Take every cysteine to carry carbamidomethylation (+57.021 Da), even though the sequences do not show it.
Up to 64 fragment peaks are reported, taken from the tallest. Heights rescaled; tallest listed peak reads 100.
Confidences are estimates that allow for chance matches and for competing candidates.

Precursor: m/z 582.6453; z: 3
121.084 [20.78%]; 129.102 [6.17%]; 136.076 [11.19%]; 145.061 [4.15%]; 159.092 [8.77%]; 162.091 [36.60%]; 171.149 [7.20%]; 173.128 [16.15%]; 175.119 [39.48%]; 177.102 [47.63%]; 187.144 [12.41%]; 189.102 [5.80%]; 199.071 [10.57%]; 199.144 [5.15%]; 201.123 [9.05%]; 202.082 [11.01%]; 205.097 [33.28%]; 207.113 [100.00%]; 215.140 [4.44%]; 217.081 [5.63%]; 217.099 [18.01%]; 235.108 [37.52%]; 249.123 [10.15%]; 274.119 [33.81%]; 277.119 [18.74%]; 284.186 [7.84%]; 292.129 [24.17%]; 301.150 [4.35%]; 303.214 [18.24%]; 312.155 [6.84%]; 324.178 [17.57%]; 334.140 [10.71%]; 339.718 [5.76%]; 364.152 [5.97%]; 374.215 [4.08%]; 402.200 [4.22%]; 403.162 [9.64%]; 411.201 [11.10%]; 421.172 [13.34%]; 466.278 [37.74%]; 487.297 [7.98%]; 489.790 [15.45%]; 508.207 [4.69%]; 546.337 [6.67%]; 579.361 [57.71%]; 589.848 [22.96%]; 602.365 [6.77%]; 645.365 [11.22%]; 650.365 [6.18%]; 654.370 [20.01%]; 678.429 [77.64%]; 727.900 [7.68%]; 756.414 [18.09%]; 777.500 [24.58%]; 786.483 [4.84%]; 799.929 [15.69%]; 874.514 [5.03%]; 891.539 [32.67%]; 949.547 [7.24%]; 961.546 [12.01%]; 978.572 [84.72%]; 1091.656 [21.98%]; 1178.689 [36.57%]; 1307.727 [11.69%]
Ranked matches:
  FSGFESLSNVVLYKR [0.99]
Matched intensity: 84%
Bonds covered: 14 of 14
Source protein: DUF1302 domain-containing protein (MXAN_2659, Q1D8Z5)
Location: 71-85
Species: Myxococcus xanthus
Marked peaks: 175.119 y1, 303.214 y2, 466.278 y3, 579.361 y4, 678.429 y5, 339.718 y5^2, 777.500 y6, 891.539 y7, 978.572 y8, 489.790 y8^2, 1091.656 y9, 546.337 y9^2, 1178.689 y10, 589.848 y10^2, 1307.727 y11, 654.370 y11^2, 727.900 y12^2, 756.414 y13^2, 799.929 y14^2, 235.108 b2, 292.129 b3, 874.514 y7-NH3, 961.546 y8-NH3, 645.365 y11-H2O^2, 217.099 b2-H2O, 274.119 b3-H2O, 207.113 a2, 145.061 SG internal, 171.149 VV-CO internal, 173.128 SL-CO internal, 177.102 GF-CO internal, 199.071 ES-H2O internal, 199.144 VV internal, 201.123 SL internal, 202.082 SN internal, 205.097 GF internal, 217.081 ES internal, 249.123 FE-CO internal, 277.119 FE internal, 301.150 SNV internal, 334.140 GFE internal, 364.152 FES internal, 402.200 SLSN internal, 421.172 SGFE internal, 136.076 immonium Y

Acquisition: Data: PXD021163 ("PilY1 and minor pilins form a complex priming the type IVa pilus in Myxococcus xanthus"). Sample species: Myxococcus xanthus DK 1622. Recorded for this sample: strain: DK1622 derivative. Digested with trypsin. The experiment used Q Exactive as its mass spectrometer.